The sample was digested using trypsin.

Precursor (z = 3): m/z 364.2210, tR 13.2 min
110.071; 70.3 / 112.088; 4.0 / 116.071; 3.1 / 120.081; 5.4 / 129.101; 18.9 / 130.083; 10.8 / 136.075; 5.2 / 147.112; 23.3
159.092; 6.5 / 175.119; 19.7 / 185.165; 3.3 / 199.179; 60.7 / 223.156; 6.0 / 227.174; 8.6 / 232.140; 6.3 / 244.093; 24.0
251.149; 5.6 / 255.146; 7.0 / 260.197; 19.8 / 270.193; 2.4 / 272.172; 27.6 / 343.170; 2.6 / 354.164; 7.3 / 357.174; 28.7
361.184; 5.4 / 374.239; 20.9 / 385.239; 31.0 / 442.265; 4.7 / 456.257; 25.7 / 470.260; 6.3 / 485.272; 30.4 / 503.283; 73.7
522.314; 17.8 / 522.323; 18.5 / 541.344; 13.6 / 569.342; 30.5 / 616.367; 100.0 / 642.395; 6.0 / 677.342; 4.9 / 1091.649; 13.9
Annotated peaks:
m/z 616.367: y5
m/z 503.283: y4
m/z 199.179: a2
m/z 485.272: y4-H2O
m/z 357.174: int. LEN
m/z 244.093: int. EN
m/z 147.112: y1
m/z 374.239: b3
m/z 260.197: y2
m/z 129.101: y1-H2O
m/z 227.174: b2
m/z 470.260: int. LENL
m/z 120.081: Imm-F
Suggested sequence: LLFTLENLK - very strong, 98%
Monoisotopic mass: 1089.6434 Da; Intensity explained: 54%; Cleavages seen: 6 of 8